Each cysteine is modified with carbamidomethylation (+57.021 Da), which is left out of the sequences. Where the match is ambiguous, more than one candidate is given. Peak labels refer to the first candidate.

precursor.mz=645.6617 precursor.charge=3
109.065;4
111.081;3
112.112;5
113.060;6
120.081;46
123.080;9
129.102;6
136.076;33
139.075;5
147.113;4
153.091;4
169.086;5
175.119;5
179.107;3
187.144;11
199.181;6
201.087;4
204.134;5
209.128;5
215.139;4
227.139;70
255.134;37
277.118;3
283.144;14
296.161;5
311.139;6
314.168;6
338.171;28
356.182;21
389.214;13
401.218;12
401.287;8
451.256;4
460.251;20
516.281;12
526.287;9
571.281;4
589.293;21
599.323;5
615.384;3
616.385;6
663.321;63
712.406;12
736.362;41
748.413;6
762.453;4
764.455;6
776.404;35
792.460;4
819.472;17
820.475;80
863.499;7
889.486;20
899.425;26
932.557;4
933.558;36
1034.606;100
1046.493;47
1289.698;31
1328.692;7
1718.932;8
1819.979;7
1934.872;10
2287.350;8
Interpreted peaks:
120.081: imm(F)
129.102: y1-H2O
136.076: imm(Y)
147.113: y1
204.134: y2
389.214: y4
460.251: y5
516.281: b5
571.281: y6-H2O
589.293: y6
599.323: b6-CH4SO
663.321: b6
712.406: b7-CH4SO
736.362: y7
748.413: a7
776.404: b7
889.486: b8
899.425: y8
1046.493: y9
Candidate: LAM[Oxidation]LAM[Oxidation]LIFYFEAGQGK
Confidence: 99%
Mass error: -2.5 ppm
Intensity explained: 40%
Observed mass: 1933.963 Da

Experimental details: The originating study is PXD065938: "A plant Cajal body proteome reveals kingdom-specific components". Biological source: Nicotiana benthamiana. The sample: material: leaf nuclear fractions and isolated Cajal bodies; extract: fluorescence-activated sorted nuclei and particles, crosslink reversed; method: label-free, Orbitrap Exploris 480, top20 HCD; pooled peak list. Protease used: trypsin. These are deconvoluted peaks, so an ion of higher charge, the precursor included, can appear at its 1+ m/z.